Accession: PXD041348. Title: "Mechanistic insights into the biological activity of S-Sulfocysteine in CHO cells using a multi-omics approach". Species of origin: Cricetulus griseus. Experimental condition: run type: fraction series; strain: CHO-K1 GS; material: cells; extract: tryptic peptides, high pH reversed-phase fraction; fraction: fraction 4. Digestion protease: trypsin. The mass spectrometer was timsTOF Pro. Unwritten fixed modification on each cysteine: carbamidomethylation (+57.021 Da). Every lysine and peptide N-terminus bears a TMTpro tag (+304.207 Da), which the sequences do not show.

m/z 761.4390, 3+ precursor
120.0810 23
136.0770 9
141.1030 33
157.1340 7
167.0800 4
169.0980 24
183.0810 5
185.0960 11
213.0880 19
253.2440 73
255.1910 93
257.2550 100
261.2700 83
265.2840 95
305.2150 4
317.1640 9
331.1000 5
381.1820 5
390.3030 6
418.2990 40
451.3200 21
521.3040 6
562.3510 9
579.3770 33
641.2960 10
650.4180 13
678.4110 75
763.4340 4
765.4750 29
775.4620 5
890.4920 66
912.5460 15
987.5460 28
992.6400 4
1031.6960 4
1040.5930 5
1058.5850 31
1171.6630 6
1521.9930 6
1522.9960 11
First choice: LPYPDPAIAQFSVQK
Match probability: 99%
Modified residues: only the fixed ones | Elemental formula: C95[13C]14H170N20[15N]4O28 | Monoisotopic mass: 2281.2967 Da | Precursor mass error: -0.7 ppm | Backbone bonds with an ion: 12 of 14 | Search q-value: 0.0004 | Precursor neutral mass: 2281.295 Da | Specificity: one end was not made by the enzyme | Order not shown by the fragments: P2-Y3, S12-V13
Fragment ions: {"451.3200": "y1", "579.3770": "y2", "765.4750": "y4", "912.5460": "y5", "1040.5930": "y6", "418.2990": "b1", "678.4110": "b3", "775.4620": "b4", "890.4920": "b5", "987.5460": "b6", "1058.5850": "b7", "1171.6630": "b8", "562.3510": "y2-NH3", "390.3030": "a1", "650.4180": "a3", "141.1030": "internal-PA-CO", "169.0980": "internal-PA", "213.0880": "internal-PD", "641.2960": "internal-PYPDPA", "120.0810": "immonium F", "136.0770": "immonium Y", "305.2150": "tag ion"}